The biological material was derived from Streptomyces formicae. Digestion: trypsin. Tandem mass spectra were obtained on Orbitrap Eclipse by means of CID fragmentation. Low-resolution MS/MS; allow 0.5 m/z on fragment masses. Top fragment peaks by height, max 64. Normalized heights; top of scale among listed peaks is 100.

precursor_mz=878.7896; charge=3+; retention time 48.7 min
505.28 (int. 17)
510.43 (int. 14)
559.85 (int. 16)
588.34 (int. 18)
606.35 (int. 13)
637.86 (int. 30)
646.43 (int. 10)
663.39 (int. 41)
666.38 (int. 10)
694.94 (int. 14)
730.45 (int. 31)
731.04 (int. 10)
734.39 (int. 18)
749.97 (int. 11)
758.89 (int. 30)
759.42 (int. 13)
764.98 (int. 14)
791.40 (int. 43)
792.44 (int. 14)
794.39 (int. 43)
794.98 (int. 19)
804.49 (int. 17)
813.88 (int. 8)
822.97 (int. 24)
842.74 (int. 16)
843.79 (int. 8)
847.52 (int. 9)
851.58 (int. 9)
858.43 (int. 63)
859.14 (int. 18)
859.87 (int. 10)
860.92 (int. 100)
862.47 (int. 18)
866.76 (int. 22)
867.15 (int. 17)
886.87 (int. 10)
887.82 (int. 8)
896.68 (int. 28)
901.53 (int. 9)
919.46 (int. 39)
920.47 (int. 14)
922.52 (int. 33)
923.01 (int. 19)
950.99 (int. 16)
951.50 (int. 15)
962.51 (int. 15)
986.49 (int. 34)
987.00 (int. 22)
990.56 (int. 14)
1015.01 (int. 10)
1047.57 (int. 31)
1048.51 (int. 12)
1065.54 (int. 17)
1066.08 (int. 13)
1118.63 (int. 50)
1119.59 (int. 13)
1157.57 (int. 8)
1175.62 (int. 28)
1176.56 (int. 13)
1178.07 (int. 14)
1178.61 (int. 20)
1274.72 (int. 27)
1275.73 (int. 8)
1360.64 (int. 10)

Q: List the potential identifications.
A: (+304.21)-AAQASASAGVGVGGAGAGAGAGAGTGSVSR
Match probability: 99%

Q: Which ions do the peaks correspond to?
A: y5 at 505.28 | y14(2+) or b10(2+) at 559.85 | y15(2+) or y6-H2O at 588.34 | y6 at 606.35 | b4 at 646.43 | y7 at 663.39 | y19(2+) or b15(2+) at 730.45 | y8 at 734.39 | b16-H2O(2+) or y20-H2O(2+) at 749.97 | y20(2+) or b16(2+) at 758.89 | y9 at 791.40 | y9 13C at 792.44 | b17(2+) at 794.39 | b6 at 804.49 | b18(2+) at 822.97 | b19(2+) at 858.43 | y10 at 862.47 | y11 at 919.46 | y11 13C at 920.47 | b21(2+) at 922.52 | b22(2+) at 950.99 | b8 at 962.51 | b23(2+) at 986.49 | y12 at 990.56 | b24(2+) at 1015.01 | y13 at 1047.57 | y13 13C at 1048.51 | b25(2+) at 1065.54 | b10 or y14 at 1118.63 | y15-H2O or b11-H2O at 1157.57 | y15 or b11 at 1175.62 | b12 at 1274.72 | b12 13C at 1275.73 | y18 at 1360.64

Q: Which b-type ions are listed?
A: b4, b6, b8, b12, b17, b18, b19, b21, b22, b23, b24 and b25.

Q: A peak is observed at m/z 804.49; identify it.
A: mz=804.49; ion=b6; description=the first 6 residues (AAQASA), charge 1+

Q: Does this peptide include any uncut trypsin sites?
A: No, none.